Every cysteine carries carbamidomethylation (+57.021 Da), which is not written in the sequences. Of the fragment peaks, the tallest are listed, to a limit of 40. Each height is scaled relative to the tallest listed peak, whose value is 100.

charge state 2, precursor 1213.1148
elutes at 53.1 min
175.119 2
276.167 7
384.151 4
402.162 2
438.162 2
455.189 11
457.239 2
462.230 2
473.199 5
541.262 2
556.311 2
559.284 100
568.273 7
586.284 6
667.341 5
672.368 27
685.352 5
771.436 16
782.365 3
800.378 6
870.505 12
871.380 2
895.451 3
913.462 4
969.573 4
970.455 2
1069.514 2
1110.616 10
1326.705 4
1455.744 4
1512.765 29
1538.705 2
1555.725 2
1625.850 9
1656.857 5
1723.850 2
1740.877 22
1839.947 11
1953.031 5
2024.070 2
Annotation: y1 175.119; y2 276.167; b4-H2O 384.151; b4 402.162; b5-H2O 455.189; y4 462.230; b5 473.199; y5 559.284; b6-H2O 568.273; b6 586.284; b7-H2O 667.341; y6 672.368; b7 685.352; y7 771.436; b8-H2O 782.365; b8 800.378; y8 870.505; b9-H2O 895.451; b9 913.462; y9 969.573; y12 1326.705; y13 1455.744; y14 1512.765; b15-NH3 1538.705; b15 1555.725; y15 1625.850; y16-NH3 1723.850; y16 1740.877; y17 1839.947; y18 1953.031; y19 2024.070
First choice: EGSQALVDIGEDNQVVVIPGETR
Assignment confidence: confident, 99%
Formula: C102H169N29O39
Theoretical neutral mass: 2424.2132 Da
Matched intensity: 92%
Cleavages seen: 16 of 22
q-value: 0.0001
Observed mass: 2424.215 Da
Order taken from the database: E1-Q4, D12-Q14, G20-E21

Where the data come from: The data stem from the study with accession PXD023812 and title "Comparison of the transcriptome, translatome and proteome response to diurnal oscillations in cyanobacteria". Sample source (organism): Synechocystis sp. PCC 6803 substr. GT-I. Sample details: strain: PCC 6803 substrain GT-I; material: cells; medium: BG-11; setting: turbidostat photobioreactor, artificial day-night light regime, 7% CO2. Peptides were generated by digestion with trypsin. Spectra were recorded on Q Exactive HF using HCD fragmentation.